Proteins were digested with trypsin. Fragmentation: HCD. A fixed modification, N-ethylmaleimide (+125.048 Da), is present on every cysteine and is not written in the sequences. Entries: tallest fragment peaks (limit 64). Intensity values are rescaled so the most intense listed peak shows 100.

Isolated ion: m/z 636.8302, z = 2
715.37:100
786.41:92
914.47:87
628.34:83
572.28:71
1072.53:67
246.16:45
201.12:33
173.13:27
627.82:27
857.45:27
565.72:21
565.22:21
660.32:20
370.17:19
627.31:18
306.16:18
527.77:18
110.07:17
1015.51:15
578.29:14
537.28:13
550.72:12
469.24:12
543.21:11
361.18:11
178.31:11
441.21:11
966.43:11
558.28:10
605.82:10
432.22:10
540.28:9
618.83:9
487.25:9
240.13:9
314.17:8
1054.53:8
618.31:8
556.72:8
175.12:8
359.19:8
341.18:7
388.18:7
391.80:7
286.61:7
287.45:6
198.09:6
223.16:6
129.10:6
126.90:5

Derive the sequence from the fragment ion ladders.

Neutral precursor mass: 1271.646 Da, from m/z 636.8302 at charge 2+.

The y series goes from the C-terminus, and its starting value is water plus a proton (19.018):
y1 175.12: +156.10 = R
y2 246.16: +71.04 = A
y3 361.18: +115.02 = D
y4 432.22: +71.04 = A
y6 628.34: +196.12 = possibly P + V (order not shown)
y7 715.37: +87.03 = S
y8 786.41: +71.04 = A
y9 857.45: +71.04 = A
y10 914.47: +57.02 = G
y11 1015.51: +101.04 = T
y12 1072.53: +57.02 = G
MH+ minus the last y ion: 200.12 = possibly L/I + S, or T + V (order not shown)

b ions read from the N-terminal end; the starting point is a proton (1.007):
b2 201.12: +200.11 = possibly L/I + S, or T + V (order not shown)
b4 359.19: +158.07 = possibly A + S, or G + T (order not shown)
b? 487.25: +128.06 = possibly Q, or A + G (order not shown)
b? 558.28: +71.03 = A

So far the sequence reads {200.11}GTGAAS{196.12}ADAR, with masses in place of the unread parts.

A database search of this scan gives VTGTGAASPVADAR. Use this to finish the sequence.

- VT: calculated 200.116, observed 200.11
- PV: calculated 196.121, observed 196.12
The whole peptide comes to 1271.647 Da, against 1271.646 measured.

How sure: 0.99
Ion assignments: [(173.13, "a2"), (175.12, "y1"), (201.12, "b2"), (240.13, "b3-H2O"), (246.16, "y2"), (341.18, "b4-H2O"), (359.19, "b4"), (361.18, "y3"), (432.22, "y4"), (469.24, "b6-H2O"), (487.25, "b6"), (527.77, "y12-H2O++"), (540.28, "b7-H2O"), (558.28, "b7"), (578.29, "y13-H2O++"), (627.31, "b8-H2O"), (627.82, "precursor-H2O++"), (628.34, "y6"), (715.37, "y7"), (786.41, "y8"), (857.45, "y9"), (914.47, "y10"), (1015.51, "y11"), (1054.53, "y12-H2O"), (1072.53, "y12")]